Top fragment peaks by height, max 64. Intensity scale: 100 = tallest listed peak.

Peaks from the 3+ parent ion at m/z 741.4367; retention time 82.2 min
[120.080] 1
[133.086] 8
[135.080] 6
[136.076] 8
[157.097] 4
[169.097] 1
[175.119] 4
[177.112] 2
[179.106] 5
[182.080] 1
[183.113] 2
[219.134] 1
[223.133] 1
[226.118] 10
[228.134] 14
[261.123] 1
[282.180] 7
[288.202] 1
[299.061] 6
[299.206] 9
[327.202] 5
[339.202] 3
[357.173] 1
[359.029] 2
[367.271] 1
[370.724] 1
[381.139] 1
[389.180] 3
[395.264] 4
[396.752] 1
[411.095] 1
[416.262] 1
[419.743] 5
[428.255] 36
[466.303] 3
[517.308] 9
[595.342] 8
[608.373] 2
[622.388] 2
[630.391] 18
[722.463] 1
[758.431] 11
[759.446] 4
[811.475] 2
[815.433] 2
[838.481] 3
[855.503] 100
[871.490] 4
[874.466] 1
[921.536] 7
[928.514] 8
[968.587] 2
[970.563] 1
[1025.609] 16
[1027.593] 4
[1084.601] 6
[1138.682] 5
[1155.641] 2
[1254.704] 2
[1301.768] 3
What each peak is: {"y1 +R": 175.119, "y2 +L": 288.202, "y3 +Q": 416.262, "y4 +T": 517.308, "y5 +L": 630.391, "y7 +PQ": 855.503, "y7^2": 428.255, "y8 +I": 968.587, "y9 +G": 1025.609, "y10 +L": 1138.682, "b2 +VG": 157.097, "b3 +A": 228.134, "b4 +V": 327.202, "b7 +PAI": 608.373, "b10 +IAE": 921.536, "b11 +Y": 1084.601, "b13 +LG": 1254.704, "y6-H2O^2": 370.724, "y7-NH3": 838.481, "y7-NH3^2": 419.743, "a4": 299.206, "internal-PA": 169.097, "internal-PQ": 226.118, "internal-PAI": 282.180, "internal-IPQ": 339.202, "internal-PAII": 395.264, "internal-PAIIA": 466.303, "internal-PAIIAE": 595.342, "immonium Y": 136.076}
Candidate sequences:
#1 VGAVPAIIAEYLGIPQLTQLR [0.99]
Elemental formula: C103H172N26O28; Cleavages seen: 14 of 20; Observed mass: 2221.288 Da; Order not shown by the fragments: V1-G2, P5-I7, I8-E10, P15-Q16

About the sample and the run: Protein cleavage by trypsin. For these measurements the instrument was Q Exactive and fragmentation was done by HCD.